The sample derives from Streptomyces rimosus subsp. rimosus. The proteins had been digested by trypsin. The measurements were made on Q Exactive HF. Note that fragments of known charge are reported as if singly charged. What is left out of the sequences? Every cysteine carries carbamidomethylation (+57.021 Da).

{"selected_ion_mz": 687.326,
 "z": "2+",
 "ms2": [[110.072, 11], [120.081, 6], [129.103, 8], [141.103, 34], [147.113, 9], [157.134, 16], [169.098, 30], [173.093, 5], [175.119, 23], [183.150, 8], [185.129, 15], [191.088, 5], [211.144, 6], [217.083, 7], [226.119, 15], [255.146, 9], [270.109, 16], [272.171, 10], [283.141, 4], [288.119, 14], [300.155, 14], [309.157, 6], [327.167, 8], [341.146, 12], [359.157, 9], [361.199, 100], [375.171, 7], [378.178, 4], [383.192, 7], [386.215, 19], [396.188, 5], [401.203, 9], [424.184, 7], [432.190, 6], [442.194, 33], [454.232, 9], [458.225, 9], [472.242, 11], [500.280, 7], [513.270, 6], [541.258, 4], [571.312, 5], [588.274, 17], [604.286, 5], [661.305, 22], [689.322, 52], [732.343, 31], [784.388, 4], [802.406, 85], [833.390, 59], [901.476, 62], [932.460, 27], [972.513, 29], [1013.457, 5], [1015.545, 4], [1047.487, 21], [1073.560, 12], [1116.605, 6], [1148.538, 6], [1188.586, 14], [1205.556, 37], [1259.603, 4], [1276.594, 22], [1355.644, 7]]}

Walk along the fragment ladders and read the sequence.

Precursor m/z 687.326, charge 2+, neutral mass 1372.637 Da.

Beginning at water plus a proton (19.018), read the y ions from the C-terminus:
y1 175.119: +156.101 = R
y2 361.199: +186.080 = W
y? 604.286: +243.087 = tentatively D + Q, or E + N, or G + W, order unknown
y? 661.305: +57.019 = G
y? 732.343: +71.038 = A
y? 833.390: +101.047 = T
y? 932.460: +99.070 = V
y? 1047.487: +115.027 = D
y? 1148.538: +101.051 = T
y? 1205.556: +57.018 = G
y? 1276.594: +71.038 = A
The gap from the last y ion to the whole peptide (MH+) is 97.05, which corresponds to P

b fragments, read from the N-terminus, starting with one proton (1.007):
b2 169.098: +168.091 = tentatively A + P, order unknown
b3 226.119: +57.021 = G
b4 327.167: +101.048 = T
b5 442.194: +115.027 = D
b6 541.258: +99.064 = V
b? 1013.457: +472.199 = an unresolved gap
MH+ less water exceeds the last b ion by 342.18, corresponding to tentatively R + W, order unknown

Putting the steps together: PAGTDVTAG[gap 243.087]WR. This is not a full sequence.

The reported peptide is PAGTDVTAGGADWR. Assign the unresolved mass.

243.087: GAD, 243.086 by calculation
The peptide's calculated mass is 1372.637 Da.

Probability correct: 0.99
Matched peaks: y1 at 175.119; y2 at 361.199; y5 at 604.286; y6 at 661.305; y7 at 732.343; y8 at 833.390; y9 at 932.460; y10 at 1047.487; y11 at 1148.538; y12 at 1205.556; y13 at 1276.594; b2 at 169.098; b3 at 226.119; b4 at 327.167; b5 at 442.194; b6 at 541.258; b12 at 1013.457; y9-NH3++ at 458.225; b4-H2O at 309.157; b5-H2O at 424.184; a2 at 141.103; a6 at 513.270; int TA at 173.093; int TD at 217.083